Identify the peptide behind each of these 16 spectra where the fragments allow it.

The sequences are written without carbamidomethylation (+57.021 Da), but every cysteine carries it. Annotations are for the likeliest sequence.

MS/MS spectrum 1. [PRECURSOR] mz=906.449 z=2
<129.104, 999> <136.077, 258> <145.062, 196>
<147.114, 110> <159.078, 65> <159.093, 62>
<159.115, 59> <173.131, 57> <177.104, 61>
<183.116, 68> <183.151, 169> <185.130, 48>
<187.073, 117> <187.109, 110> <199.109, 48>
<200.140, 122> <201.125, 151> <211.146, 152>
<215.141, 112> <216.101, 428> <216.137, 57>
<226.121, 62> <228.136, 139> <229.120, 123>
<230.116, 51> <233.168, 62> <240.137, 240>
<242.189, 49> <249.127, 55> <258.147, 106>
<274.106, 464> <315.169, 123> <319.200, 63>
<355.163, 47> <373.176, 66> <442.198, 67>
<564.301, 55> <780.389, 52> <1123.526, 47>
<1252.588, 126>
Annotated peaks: no ion series assigned
Leading candidate: no confident match

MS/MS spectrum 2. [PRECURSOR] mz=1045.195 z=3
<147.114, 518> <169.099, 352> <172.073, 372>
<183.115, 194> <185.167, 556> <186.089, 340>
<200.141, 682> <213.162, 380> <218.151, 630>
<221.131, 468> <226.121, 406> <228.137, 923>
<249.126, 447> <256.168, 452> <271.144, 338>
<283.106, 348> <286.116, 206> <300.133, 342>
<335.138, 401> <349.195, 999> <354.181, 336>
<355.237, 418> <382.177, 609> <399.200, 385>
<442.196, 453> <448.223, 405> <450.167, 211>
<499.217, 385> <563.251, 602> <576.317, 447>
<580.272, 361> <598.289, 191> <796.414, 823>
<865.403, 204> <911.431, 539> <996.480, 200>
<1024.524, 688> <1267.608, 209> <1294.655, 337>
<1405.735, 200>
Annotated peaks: no ion series assigned
Leading candidate: unknown

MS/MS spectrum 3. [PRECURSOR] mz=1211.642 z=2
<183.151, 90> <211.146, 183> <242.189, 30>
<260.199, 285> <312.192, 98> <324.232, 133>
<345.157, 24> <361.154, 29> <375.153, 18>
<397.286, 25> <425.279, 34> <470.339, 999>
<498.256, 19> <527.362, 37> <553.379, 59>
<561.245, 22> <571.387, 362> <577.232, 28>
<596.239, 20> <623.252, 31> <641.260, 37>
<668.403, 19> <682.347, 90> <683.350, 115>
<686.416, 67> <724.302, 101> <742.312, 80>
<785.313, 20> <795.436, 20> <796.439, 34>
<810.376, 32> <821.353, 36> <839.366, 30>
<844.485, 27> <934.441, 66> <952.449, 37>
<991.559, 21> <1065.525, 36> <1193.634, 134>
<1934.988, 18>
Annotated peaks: no ion series assigned
Leading candidate: none found

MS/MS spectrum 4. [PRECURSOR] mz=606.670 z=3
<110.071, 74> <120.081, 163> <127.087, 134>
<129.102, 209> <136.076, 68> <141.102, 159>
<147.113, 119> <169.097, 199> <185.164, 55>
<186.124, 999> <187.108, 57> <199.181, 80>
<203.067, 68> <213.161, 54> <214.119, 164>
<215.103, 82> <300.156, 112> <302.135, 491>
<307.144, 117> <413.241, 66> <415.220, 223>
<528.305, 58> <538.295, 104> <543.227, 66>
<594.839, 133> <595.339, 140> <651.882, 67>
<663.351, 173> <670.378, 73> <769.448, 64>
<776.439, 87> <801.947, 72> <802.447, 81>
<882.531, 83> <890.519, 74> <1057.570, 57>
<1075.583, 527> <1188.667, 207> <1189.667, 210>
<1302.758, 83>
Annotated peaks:
y1-H2O: 129.10
y1: 147.11
internal VS-H2O: 169.10
internal VL-CO: 185.16
a2: 186.12
internal VS: 187.11
internal SD: 203.07
internal VL: 213.16
b2: 214.12
internal DV: 215.10
internal IGE: 300.16
internal VSD: 302.14
y2: 307.14
internal LIGE: 413.24
internal SDVL: 415.22
y9++: 538.30
y10++: 594.84
y10++ isotope: 595.34
y5: 663.35
y6: 776.44
y14++: 801.95
y14++ isotope: 802.45
y9-H2O: 1057.57
y9: 1075.58
y10: 1188.67
y10 isotope: 1189.67
Leading candidate: NVSDVLIGELLKEVCK at M+2
Estimated probability: 0.90
Share of listed intensity explained: 79%
Bonds covered: 7 of 15
Stretches of unproven order: N1-V2, S3-L6, G8-L10, K12-V14

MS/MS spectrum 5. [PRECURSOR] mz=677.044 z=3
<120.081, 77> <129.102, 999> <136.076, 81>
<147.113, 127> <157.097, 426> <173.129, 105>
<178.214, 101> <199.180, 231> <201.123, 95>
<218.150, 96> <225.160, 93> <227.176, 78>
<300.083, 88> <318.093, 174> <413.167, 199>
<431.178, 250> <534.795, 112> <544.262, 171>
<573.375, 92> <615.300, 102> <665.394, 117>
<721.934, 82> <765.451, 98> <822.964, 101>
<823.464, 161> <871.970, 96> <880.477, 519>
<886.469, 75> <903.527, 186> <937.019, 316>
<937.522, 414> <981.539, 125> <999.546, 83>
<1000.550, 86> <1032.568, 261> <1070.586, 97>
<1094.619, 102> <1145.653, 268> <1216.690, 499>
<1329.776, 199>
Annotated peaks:
y1-H2O: 129.10
y1: 147.11
internal LI-CO: 199.18
y2-NH3: 201.12
y2: 218.15
internal LI: 227.18
internal DDS-H2O: 300.08
internal DDS: 318.09
internal IDDS: 431.18
y5: 573.38
y12++: 665.39
y13++: 721.93
y14++: 765.45
y15++: 822.96
y15++ isotope: 823.46
y16-NH3++: 871.97
y16++: 880.48
y8: 903.53
y17++: 937.02
y17++ isotope: 937.52
y9: 1032.57
y10: 1145.65
y11: 1216.69
y12: 1329.78
Leading candidate: [Acetyl]-IIDDSLIALESKDKNLAK at M+1
Estimated probability: 0.99
Share of listed intensity explained: 73%
Bonds covered: 13 of 17
Stretches of unproven order: S11-D13, K14-L16

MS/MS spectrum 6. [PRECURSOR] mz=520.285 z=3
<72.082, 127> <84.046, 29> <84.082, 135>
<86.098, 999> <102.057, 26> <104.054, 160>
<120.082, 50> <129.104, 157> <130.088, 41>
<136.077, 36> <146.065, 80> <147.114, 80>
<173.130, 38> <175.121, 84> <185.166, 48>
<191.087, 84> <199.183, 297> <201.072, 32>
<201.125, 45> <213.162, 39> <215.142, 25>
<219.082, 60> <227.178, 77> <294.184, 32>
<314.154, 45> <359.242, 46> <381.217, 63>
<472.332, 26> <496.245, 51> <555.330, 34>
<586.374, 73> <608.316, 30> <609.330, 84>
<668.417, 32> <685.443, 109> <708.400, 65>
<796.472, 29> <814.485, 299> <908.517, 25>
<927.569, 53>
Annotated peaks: no ion series assigned
Leading candidate: unidentified

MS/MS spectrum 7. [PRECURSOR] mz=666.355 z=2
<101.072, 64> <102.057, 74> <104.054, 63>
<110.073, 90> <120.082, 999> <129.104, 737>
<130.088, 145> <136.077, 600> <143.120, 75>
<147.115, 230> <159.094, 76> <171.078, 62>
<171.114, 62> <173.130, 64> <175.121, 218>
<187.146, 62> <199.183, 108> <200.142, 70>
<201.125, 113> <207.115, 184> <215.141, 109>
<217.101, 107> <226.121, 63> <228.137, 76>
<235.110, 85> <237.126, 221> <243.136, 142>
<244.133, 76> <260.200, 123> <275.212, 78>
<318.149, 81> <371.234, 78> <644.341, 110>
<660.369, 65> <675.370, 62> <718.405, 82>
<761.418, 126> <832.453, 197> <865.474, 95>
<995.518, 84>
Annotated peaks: no ion series assigned
Leading candidate: not identified

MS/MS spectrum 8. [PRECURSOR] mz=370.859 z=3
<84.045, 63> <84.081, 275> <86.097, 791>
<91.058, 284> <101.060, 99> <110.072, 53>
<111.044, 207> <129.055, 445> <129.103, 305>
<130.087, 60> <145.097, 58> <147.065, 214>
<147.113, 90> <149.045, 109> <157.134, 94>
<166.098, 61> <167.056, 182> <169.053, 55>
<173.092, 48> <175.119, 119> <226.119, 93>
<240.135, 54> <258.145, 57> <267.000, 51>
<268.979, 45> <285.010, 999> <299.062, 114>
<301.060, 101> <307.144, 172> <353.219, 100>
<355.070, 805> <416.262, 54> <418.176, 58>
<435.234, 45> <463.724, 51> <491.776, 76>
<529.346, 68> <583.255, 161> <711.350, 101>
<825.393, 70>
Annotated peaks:
E-H2O immonium: 84.05
K-NH3 immonium: 84.08
L/I immonium: 86.10
y1-H2O: 129.10
y1-NH3: 130.09
y1: 147.11
a2: 157.13
y2: 307.14
y3-H2O: 418.18
y7++: 463.72
y4: 583.26
y5: 711.35
y6: 825.39
Leading candidate: IATNKFECK
Estimated probability: 0.99
Share of listed intensity explained: 33%
Bonds covered: 6 of 8
Stretches of unproven order: I1-A2, F6-E7

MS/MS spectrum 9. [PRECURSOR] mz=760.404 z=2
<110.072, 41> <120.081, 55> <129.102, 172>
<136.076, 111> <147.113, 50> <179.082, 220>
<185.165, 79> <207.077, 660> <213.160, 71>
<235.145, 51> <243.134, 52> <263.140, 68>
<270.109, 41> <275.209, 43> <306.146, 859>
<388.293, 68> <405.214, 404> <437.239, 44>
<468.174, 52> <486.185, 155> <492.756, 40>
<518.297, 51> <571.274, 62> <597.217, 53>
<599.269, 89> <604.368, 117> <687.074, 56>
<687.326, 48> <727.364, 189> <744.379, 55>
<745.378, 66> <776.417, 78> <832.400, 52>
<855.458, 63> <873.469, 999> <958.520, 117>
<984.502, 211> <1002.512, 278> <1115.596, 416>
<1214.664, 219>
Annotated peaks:
y1-H2O: 129.10
Y immonium: 136.08
y1: 147.11
internal VI-CO: 185.17
internal VI: 213.16
internal IE: 243.13
internal PGD: 270.11
y2: 275.21
y3: 388.29
y8++: 437.24
internal PGDTD: 486.19
y9-H2O++: 492.76
internal PGDTDL: 599.27
y5: 604.37
y7: 776.42
y8-H2O: 855.46
y8: 873.47
y9-H2O: 984.50
y9: 1002.51
y10: 1115.60
y11: 1214.66
Leading candidate: [Acetyl]-YVVIEPGDTDLKK at M+1
Estimated probability: 0.90
Share of listed intensity explained: 52%
Bonds covered: 9 of 12
Stretches of unproven order: Y1-V2, G7-D8, T9-D10

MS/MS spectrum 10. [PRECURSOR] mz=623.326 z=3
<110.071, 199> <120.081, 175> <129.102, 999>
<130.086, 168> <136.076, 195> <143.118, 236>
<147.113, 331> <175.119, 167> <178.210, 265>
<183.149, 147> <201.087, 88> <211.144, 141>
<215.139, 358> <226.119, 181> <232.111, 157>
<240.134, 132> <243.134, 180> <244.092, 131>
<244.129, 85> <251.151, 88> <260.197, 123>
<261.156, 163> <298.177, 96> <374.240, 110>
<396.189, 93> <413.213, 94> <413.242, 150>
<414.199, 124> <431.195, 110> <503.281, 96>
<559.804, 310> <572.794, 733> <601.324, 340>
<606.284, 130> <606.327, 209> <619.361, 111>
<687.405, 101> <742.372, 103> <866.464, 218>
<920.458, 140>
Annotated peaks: no ion series assigned
Leading candidate: no peptide assigned

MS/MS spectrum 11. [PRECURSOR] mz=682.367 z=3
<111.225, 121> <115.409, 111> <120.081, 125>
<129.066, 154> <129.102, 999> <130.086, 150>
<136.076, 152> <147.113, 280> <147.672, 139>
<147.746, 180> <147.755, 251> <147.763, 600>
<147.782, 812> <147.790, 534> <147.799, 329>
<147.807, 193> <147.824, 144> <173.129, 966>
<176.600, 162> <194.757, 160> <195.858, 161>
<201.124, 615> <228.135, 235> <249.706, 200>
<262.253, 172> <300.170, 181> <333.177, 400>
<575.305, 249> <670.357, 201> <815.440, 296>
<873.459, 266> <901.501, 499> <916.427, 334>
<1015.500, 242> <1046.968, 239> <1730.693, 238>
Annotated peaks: no ion series assigned
Leading candidate: no peptide assigned

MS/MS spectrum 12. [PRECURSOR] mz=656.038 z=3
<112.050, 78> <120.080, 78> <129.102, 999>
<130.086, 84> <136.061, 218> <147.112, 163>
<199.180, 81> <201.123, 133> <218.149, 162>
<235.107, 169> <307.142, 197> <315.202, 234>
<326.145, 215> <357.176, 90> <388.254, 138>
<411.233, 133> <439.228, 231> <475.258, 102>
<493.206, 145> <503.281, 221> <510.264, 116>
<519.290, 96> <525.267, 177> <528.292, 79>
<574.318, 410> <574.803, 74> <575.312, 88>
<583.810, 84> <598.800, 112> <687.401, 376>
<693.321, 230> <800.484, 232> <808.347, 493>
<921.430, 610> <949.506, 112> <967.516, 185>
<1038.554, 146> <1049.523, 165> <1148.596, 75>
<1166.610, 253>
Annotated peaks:
y1-H2O: 129.10
y1-NH3: 130.09
y1: 147.11
a2: 201.12
y2: 218.15
internal IAN[Deamidated]G: 357.18
y4: 388.25
b8-H2O++: 475.26
y5: 503.28
y6: 574.32
b10-H2O++: 574.80
b10-H2O++ isotope: 575.31
b10++: 583.81
y7: 687.40
y8: 800.48
b8-H2O: 949.51
b8: 967.52
b9: 1038.55
b10-H2O: 1148.60
b10: 1166.61
Leading candidate: EVKRPELDAQIIAN[Deamidated]GIAK
Estimated probability: 0.99
Share of listed intensity explained: 52%
Bonds covered: 9 of 17
Stretches of unproven order: E1-D8, G15-I16

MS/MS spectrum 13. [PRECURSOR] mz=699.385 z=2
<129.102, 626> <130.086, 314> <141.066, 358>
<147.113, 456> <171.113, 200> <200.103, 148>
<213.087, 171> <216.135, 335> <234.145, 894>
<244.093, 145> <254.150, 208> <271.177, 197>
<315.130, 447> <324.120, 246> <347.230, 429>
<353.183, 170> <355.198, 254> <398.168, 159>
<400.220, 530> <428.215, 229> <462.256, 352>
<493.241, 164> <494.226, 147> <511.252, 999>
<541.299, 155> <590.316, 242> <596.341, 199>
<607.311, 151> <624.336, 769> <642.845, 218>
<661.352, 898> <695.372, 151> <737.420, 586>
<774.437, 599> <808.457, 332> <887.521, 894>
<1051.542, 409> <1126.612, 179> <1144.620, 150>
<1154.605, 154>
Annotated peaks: no ion series assigned
Leading candidate: unassigned

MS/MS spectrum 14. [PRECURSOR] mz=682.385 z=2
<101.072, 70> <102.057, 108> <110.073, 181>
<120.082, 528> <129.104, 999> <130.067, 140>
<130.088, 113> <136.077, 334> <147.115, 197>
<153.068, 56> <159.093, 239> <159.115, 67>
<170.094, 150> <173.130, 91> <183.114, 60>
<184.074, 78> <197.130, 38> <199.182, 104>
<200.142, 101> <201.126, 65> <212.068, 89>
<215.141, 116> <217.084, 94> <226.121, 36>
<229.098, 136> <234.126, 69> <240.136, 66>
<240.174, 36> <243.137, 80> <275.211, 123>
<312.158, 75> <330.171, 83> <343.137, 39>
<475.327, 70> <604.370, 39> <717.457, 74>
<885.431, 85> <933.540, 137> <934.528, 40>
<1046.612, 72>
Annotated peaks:
E immonium: 102.06
y1-H2O: 129.10
y1-NH3: 130.09
y1: 147.12
W immonium: 159.09
y2: 275.21
internal ISE-H2O: 312.16
internal ISE: 330.17
y4: 475.33
y5: 604.37
y6: 717.46
y8: 933.54
y8 isotope: 934.53
y9: 1046.61
Leading candidate: W[Oxidation]IISELESLKK at M+2
Estimated probability: 0.99
Share of listed intensity explained: 45%
Bonds covered: 7 of 10
Stretches of unproven order: W1-I2, S4-E5, S8-L9

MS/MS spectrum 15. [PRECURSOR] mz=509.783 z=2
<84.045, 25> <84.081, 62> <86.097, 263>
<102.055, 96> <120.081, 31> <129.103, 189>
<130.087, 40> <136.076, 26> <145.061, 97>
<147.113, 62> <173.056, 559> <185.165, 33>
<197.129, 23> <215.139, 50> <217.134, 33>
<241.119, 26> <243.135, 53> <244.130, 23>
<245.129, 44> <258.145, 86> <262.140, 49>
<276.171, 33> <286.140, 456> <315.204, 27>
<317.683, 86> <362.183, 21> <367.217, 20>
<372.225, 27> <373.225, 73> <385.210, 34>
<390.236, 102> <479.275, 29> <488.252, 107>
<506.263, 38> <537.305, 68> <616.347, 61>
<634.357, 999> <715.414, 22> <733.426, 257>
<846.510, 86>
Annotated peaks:
E-H2O immonium: 84.05
K-NH3 immonium: 84.08
L/I immonium: 86.10
E immonium: 102.06
F immonium: 120.08
y1-H2O: 129.10
y1-NH3: 130.09
y1: 147.11
internal VP: 197.13
internal PF-CO: 217.13
y2-H2O: 244.13
internal PF: 245.13
y2: 262.14
internal FK: 276.17
y5++: 317.68
y6++: 367.22
y3-H2O: 372.23
internal PFK: 373.23
y3: 390.24
internal PFKD: 488.25
y4: 537.31
y5-H2O: 616.35
y5: 634.36
y6-H2O: 715.41
y6: 733.43
y7: 846.51
Leading candidate: [Acetyl]-EIVPFKDK at M+1
Estimated probability: 0.90
Share of listed intensity explained: 65%
Bonds covered: 7 of 7
Stretches of unproven order: none

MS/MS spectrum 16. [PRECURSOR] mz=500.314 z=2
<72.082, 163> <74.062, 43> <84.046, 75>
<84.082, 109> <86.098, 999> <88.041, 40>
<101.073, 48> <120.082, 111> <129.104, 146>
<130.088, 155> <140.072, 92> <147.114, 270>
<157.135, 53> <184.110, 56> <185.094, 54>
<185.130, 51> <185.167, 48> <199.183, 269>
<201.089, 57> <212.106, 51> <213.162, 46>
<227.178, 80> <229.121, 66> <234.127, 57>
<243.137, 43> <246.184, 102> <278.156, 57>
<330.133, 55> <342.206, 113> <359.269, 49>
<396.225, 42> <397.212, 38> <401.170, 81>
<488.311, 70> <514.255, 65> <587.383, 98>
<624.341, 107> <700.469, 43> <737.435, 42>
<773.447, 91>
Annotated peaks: no ion series assigned
Leading candidate: unknown

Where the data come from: The sample was obtained from Borreliella burgdorferi. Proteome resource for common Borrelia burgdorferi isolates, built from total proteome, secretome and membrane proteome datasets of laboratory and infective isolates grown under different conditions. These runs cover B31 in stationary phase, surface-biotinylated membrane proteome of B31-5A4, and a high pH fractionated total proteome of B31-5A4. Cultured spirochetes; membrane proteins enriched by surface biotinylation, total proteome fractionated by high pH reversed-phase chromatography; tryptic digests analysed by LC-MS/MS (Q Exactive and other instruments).